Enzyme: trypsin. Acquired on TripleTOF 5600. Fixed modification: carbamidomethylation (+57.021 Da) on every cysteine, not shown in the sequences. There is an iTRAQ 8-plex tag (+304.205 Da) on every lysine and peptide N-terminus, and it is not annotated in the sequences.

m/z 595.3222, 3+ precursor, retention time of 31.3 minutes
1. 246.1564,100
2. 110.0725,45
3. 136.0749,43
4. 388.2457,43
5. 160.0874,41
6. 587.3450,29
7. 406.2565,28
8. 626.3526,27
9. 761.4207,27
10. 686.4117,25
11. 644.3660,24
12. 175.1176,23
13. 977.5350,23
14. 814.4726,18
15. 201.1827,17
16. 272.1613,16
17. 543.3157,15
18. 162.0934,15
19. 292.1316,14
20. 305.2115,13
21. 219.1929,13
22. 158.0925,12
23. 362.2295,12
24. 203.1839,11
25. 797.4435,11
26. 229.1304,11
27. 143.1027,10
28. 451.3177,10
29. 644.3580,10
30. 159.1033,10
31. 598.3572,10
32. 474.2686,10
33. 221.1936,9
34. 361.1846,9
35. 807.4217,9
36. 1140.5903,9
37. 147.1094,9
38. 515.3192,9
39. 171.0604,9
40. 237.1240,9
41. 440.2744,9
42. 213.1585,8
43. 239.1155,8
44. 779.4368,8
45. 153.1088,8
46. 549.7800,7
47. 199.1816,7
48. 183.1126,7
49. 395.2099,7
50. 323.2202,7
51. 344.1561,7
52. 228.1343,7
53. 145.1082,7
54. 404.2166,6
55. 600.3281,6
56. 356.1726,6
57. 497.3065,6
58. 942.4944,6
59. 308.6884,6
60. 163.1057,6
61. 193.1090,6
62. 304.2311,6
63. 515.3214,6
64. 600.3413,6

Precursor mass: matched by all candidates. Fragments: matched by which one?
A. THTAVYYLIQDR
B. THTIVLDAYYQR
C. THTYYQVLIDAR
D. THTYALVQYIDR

C, peptide THTYYQVLIDAR. How many b and y ions match? 10 for A, 6 for B, 16 for C and 9 for D.

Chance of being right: 0.99
Peak identities: {"imm(H)": 110.0725, "imm(Y)": 136.0749, "y1-NH3": 158.0925, "y1": 175.1176, "int(VL)": 213.1585, "int(QV)": 228.1343, "y2-NH3": 229.1304, "y2": 246.1564, "b2++": 272.1613, "cleaved tag": 305.2115, "y3-NH3": 344.1561, "y3": 361.1846, "b4-H2O++": 395.2099, "b4++": 404.2166, "b1": 406.2565, "y4": 474.2686, "a2": 515.3214, "b2": 543.3157, "b6++": 549.7800, "y5": 587.3450, "b3-H2O": 626.3526, "b3": 644.3660, "y6": 686.4117, "y7-NH3": 797.4435, "b4": 807.4217, "y7": 814.4726, "y8": 977.5350, "y9": 1140.5903}